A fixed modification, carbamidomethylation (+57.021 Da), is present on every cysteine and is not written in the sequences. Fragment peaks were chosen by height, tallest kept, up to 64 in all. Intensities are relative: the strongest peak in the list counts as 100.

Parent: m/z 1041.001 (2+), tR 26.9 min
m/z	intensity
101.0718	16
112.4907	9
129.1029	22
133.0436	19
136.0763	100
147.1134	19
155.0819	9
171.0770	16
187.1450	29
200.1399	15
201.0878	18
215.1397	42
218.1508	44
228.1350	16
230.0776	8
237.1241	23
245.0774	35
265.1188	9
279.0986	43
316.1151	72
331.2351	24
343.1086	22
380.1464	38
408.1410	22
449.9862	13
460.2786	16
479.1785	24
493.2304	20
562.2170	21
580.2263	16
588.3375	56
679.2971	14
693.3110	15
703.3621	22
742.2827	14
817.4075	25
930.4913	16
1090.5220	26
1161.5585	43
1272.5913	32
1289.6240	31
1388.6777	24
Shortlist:
- LTYDEAVQACLNDGAQ[+0.9840]IAK (prob. 99%)
Modifications: deamidation on Q16
Elemental formula: C88H141N23O33S
Matched intensity: 88%
Cleavages seen: 14 of 18
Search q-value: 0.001
Protein: Hyaluronan and proteoglycan link protein 1 (HAPLN1, P10915)
Protein positions: 270-288
Taxon: Homo sapiens
Order not fixed by the main ion series: L1-T2, Y3-D4, E5-A6, G14-A15
Interpreted peaks: imm Q = 101.07; y1-H2O = 129.10; imm C(cam) = 133.04; imm Y = 136.08; y1 = 147.11; a2 = 187.15; y2-H2O = 200.14; int(EA) = 201.09; b2 = 215.14; y2 = 218.15; int(VQ) = 228.14; int(ND) = 230.08; int(TY-CO) = 237.12; int(DE) = 245.08; int(TY) = 265.12; int(YD) = 279.10; int(DEA) = 316.12; y3 = 331.24; int(TYD) = 380.15; int(YDE) = 408.14; y4 = 460.28; int(YDEA) = 479.18; b4 = 493.23; y6 = 588.34; b6 = 693.31; y7 = 703.36; y8 = 817.41; y9 = 930.49; y10 = 1090.52; y11 = 1161.56; y12-NH3 = 1272.59; y12 = 1289.62; y13 = 1388.68

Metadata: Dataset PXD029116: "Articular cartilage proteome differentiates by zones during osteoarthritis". Sample from Homo sapiens. Recorded for this sample: material: articular cartilage; extract: deep zone. The sample was digested using trypsin. Spectrometer: Q Exactive.